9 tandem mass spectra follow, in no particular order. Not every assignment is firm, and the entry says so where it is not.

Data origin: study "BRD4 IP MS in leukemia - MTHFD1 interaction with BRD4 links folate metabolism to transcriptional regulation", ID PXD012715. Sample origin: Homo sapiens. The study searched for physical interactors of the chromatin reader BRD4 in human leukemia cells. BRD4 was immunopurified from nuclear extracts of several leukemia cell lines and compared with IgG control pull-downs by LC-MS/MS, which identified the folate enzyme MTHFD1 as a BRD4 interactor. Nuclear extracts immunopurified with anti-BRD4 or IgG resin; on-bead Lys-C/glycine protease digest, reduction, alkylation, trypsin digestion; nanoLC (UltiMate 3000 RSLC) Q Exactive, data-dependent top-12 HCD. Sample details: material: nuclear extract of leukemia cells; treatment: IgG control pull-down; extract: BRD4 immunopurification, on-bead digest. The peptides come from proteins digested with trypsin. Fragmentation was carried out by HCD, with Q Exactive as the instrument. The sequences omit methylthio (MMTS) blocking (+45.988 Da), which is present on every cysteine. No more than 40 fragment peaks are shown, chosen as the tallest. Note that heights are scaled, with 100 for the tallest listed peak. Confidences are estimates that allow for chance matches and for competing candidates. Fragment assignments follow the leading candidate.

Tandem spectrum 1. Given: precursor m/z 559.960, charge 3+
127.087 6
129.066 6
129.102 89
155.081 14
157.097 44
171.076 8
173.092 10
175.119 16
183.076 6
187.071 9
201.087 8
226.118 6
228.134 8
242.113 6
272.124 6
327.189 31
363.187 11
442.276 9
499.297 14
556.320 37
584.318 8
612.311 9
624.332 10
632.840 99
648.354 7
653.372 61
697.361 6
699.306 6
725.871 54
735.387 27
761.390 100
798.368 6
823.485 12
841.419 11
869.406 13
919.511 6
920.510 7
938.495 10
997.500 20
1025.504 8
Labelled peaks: y1 = 175.119, y14^2 = 632.840, y15^2 = 697.361, y16^2 = 725.871, b2 = 129.066, b3 = 228.134, b10 = 699.306, b13 = 1025.504, y14-NH3^2 = 624.332
Possible identities:
1) AGVGEGGGGGGRLGHGRAR: fairly confident, 90%
Molecular formula: C66H112N30O22; Calculated mass: 1676.8567 Da; Protein: Inactive phospholipase C-like protein 2 (PLCL2, Q9UPR0); Residues: 30-48; Neutral mass: 1676.858 Da

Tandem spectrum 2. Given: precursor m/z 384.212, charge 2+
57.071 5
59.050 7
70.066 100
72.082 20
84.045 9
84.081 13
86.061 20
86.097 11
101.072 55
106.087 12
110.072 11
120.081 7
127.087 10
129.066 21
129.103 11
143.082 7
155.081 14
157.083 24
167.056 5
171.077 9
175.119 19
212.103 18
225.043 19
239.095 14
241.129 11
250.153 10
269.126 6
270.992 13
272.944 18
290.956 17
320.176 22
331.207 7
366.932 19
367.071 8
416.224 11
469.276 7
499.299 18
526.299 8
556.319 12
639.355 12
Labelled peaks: y1 = 175.119, y4 = 499.299, y4^2 = 250.153, y5 = 556.319, b2 = 212.103, b3 = 269.126, a3 = 241.129, Imm-P = 70.066, Imm-L/I = 86.097
Possible identities:
1) PNGPNLR: tentative, 55%
2) anything else: tentative, 45%
Neutral mass: 766.409 Da

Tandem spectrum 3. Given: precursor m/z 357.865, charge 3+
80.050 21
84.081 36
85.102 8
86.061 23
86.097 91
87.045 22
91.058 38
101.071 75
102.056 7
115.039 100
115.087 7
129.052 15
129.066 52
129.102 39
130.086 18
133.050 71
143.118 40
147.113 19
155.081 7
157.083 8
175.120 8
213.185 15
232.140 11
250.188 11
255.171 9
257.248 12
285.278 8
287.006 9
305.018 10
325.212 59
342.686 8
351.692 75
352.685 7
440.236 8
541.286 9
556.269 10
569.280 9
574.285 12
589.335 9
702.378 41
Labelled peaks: y1 = 175.120, y6 = 702.378, y6^2 = 351.692, y6-H2O^2 = 342.686, a1 = 101.071, Imm-L/I = 86.097
Possible identities:
1) QAGLLTTDPR: doubtful, 35%
2) KGQEEKQPK: doubtful, 10%
3) anything else: tentative, 55%
The fragments do not clearly separate these candidates.
Neutral mass: 1070.573 Da

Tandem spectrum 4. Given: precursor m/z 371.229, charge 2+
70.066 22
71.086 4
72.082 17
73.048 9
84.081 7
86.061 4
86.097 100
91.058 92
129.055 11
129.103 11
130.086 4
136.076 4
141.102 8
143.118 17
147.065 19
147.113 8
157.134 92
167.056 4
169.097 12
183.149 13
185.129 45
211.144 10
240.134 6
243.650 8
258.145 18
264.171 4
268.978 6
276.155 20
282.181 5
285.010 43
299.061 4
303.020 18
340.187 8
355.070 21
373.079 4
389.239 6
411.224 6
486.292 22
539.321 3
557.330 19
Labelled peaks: y1 = 147.113, y2 = 276.155, y3 = 389.239, y4 = 486.292, y4^2 = 243.650, y5 = 557.330, b2 = 185.129, y1-H2O = 129.103, y1-NH3 = 130.086, y2-H2O = 258.145, y5-H2O = 539.321, a2 = 157.134, internal-AP-CO = 141.102, internal-AP = 169.097, internal-PI-CO = 183.149, internal-PI = 211.144, internal-LAP = 282.181, internal-PIE = 340.187, internal-APIE = 411.224, Imm-P = 70.066, Imm-K-NH3 = 84.081, Imm-L/I = 86.097
Possible identities:
1) ALAPIEK: confident, 99%
Molecular formula: C34H60N8O10; Calculated mass: 740.4432 Da; Protein: Hemogen (HEMGN, Q9BXL5); Residues: 100-106; Neutral mass: 740.443 Da

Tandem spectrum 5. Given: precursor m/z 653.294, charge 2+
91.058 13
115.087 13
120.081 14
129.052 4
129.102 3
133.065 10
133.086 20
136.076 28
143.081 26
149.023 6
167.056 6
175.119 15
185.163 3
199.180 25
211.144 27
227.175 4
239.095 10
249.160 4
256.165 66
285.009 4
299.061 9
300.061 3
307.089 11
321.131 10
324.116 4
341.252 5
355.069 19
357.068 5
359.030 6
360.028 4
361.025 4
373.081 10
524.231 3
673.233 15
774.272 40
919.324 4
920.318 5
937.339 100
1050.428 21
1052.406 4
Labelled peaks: y1 = 175.119, y2 = 324.116, y4 = 524.231, y5 = 673.233, y6 = 774.272, y7 = 937.339, y8 = 1050.428, b2 = 143.081, b3 = 256.165, y2-NH3 = 307.089, y7-H2O = 919.324, y7-NH3 = 920.318, a2 = 115.087, internal-LI-CO = 199.180, internal-LI = 227.175, Imm-Y = 136.076
Possible identities:
1) AALIYTCTVCR: confident, 99%
Molecular formula: C54H92N14O15S4; Calculated mass: 1304.5749 Da; Protein: Zinc finger protein 706 (ZNF706, Q9Y5V0); Residues: 35-45; Neutral mass: 1304.573 Da

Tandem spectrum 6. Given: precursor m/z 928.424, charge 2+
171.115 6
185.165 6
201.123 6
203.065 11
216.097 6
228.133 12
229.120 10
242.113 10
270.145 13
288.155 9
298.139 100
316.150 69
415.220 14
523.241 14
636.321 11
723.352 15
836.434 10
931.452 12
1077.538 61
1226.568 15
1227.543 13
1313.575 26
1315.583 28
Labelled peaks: y5 = 523.241, y6 = 636.321, y7 = 723.352, y8 = 836.434, y11 = 1077.538, y13 = 1313.575, b2 = 203.065, b3 = 316.150, b4 = 415.220, b3-H2O = 298.139, b13-H2O = 1315.583, a3 = 288.155, internal-SL = 201.123, internal-QS = 216.097, internal-VQ = 228.133, internal-PGS = 242.113
Possible identities:
1) DSLVQSCPGSLSLCAGVK: confident, 99%
Molecular formula: C75H130N20O26S4; Calculated mass: 1854.8348 Da; Protein: Serine/arginine repetitive matrix protein 2 (SRRM2, Q9UQ35); Residues: 1023-1040; Neutral mass: 1854.833 Da

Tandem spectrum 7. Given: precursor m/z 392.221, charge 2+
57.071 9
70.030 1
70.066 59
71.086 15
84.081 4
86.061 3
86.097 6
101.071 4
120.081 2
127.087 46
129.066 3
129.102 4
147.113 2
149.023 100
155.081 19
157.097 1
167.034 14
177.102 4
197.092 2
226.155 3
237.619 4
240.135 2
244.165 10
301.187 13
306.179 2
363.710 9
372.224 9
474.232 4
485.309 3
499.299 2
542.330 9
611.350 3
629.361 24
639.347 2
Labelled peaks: y1 = 147.113, y2 = 244.165, y3 = 301.187, y4 = 372.224, y5 = 485.309, y6 = 542.330, y7 = 629.361, y8^2 = 363.710, b2 = 155.081, y1-H2O = 129.102, y2-H2O = 226.155, y7-H2O = 611.350, y7-H2O^2 = 306.179, a2 = 127.087, internal-AG-CO = 101.071, internal-AG = 129.066, Imm-P = 70.066, Imm-K-NH3 = 84.081, Imm-L/I = 86.097
Possible identities:
1) GPSGLAGPK: confident, 99%
Molecular formula: C34H58N10O11; Calculated mass: 782.4287 Da; Protein: Collagen alpha-1(II) chain (COL2A1, P02458); Residues: 534-542; Neutral mass: 782.427 Da

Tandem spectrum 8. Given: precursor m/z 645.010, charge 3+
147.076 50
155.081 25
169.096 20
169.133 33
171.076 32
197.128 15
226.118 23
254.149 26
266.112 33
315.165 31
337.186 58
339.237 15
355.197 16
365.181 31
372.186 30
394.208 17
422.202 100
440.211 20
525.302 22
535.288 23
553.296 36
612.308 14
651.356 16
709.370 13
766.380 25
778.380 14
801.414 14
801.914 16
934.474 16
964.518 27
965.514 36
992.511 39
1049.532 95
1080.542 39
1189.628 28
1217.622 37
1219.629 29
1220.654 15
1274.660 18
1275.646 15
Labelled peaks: no ion series assigned
Possible identities: unidentified
Neutral mass: 1932.008 Da

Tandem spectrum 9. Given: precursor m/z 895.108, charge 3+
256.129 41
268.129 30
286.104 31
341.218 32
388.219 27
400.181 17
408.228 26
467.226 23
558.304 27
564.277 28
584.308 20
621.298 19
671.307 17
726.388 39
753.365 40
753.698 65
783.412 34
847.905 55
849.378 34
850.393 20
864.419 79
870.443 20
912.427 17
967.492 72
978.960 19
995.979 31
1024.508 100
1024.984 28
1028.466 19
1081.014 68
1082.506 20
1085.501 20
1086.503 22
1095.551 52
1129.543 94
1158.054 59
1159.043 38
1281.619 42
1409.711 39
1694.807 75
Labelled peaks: no ion series assigned
Possible identities: no reliable match
Neutral mass: 2682.302 Da